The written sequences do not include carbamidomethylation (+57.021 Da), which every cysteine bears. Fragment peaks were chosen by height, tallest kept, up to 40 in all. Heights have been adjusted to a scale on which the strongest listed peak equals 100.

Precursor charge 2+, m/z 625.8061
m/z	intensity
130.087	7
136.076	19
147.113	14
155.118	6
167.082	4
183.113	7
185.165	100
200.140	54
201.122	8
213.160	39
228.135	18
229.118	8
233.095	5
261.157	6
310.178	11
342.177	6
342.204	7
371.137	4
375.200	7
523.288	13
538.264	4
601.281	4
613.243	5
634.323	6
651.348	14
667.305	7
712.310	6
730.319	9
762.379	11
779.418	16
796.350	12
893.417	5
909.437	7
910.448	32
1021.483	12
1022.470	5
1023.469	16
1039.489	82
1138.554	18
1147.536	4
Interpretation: NINIEEYNNK [almost certain]
PTMs: none | Chemical formula: C53H83N15O20 | Mass error: +3.0 ppm | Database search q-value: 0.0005 | Observed mass: 1249.598 Da | Residues the ladder does not order: N1-I2
Interpreted peaks: [(130.09, "y1-NH3"), (136.08, "Y immonium"), (147.11, "y1"), (200.14, "a2"), (228.14, "b2"), (261.16, "y2"), (342.18, "b3"), (375.20, "y3"), (538.26, "y4"), (667.31, "y5"), (796.35, "y6"), (909.44, "y7"), (1023.47, "y8")]
Further peaks fit a co-eluting peptide: IVEMQQNVYK (2+), giving b2 213.16, y2 310.18, b3 342.20, y4 523.29, y5 651.35, y7 910.45, y8 1039.49, y9 1138.55

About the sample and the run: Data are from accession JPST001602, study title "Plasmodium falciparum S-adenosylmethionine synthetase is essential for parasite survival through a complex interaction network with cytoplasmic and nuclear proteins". Conditions of this sample: organism: Plasmodium falciparum; strain: NF54; extract: streptavidin pull-down of biotinylated proteins; method: nanoLC-MS/MS Orbitrap Exploris 480 DDA positive mode. Proteins were proteolysed with trypsin. Fragmentation by HCD.